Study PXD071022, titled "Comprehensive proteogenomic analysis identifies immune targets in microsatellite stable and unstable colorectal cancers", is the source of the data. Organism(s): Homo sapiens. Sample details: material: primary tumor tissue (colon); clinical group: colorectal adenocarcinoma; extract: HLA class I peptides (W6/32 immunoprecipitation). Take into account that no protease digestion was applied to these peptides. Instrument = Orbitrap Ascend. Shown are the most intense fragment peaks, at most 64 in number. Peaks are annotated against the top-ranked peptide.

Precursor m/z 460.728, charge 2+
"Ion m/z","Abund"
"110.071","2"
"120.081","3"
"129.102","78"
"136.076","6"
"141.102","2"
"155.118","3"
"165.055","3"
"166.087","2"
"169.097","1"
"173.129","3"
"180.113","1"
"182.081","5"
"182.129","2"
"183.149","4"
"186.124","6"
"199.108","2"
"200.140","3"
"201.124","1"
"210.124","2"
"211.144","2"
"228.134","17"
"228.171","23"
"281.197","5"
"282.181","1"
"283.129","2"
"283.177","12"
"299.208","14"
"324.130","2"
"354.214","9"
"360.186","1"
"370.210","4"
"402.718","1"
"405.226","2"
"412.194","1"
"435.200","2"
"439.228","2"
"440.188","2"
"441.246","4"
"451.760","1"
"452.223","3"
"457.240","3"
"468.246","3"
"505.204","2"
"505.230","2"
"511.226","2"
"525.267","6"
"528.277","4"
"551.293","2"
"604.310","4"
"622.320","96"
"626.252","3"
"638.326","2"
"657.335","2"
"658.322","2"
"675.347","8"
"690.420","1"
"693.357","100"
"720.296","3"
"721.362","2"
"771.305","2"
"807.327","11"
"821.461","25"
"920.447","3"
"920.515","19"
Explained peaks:
  182.081 y1
  283.129 y2
  200.140 b2
  452.223 b4
  551.293 b5
  638.326 b6
  182.129 b2-H2O
  435.200 b4-NH3
  721.362 b7-H2O
  920.447 precursor
  110.071 Imm-H
  136.076 Imm-Y
Best match: KADHVSTY
P(correct): 90%
Elemental formula: C40H61N11O14
Matched intensity: 6%
From protein: HLA class II histocompatibility antigen, DP alpha 1 chain (HLA-DPA1, P20036)
Precursor neutral mass: 919.441 Da
Residues the ladder does not order: K1-A2, D3-H4